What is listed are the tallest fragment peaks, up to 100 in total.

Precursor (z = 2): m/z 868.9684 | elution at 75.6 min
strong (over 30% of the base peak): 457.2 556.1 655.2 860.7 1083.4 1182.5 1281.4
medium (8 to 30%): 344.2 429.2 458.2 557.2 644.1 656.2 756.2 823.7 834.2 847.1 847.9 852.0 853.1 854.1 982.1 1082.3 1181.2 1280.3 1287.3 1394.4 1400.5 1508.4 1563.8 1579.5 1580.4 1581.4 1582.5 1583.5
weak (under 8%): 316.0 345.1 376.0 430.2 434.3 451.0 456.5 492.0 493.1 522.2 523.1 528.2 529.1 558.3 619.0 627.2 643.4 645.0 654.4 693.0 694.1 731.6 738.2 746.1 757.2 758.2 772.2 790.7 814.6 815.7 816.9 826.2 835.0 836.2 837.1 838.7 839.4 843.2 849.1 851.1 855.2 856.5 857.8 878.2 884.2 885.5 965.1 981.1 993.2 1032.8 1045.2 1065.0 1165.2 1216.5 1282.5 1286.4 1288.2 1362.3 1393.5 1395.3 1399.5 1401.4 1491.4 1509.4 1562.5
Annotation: 860.7 prec-NH3 2+, 556.1 b3, 1083.4 b8-H2O, 655.2 b4, 457.2 b2, 344.2 b1, 1181.2 y10, 1082.3 y9, 853.1 y7, 458.2 b2 isotope, 429.2 a2, 756.2 b5, 1280.3 y11, 981.1 y8, 1393.5 y12, 884.2 b6, 528.2 a3, 316.0 a1, 522.2 y4, 738.2 b5-H2O, 836.2 y7-NH3, 1399.5 b11, 1562.5 b12, 1286.4 b10, 451.0 y3
Likeliest peptide: (tmt)-NLVVTQC(cam)GNAIYR
Probability: 0.99
Other possibilities: n/a
Modifications: a TMT 6/10/11-plex tag on the N-terminus and carbamidomethylation on C7 | Formula: C72[13C]4H126N21[15N]O22S | Calculated mass: 1735.9242 Da | Precursor mass error: -1.1 ppm | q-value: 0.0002 | Precursor neutral mass: 1735.922 Da | Order not shown by the fragments: C7-N9

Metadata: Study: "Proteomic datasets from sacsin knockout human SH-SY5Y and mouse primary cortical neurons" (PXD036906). The sample derives from Mus musculus. Proteolytic enzyme: trypsin. MS/MS fragmentation: CID. Expect fragment mass errors of up to 0.5 m/z.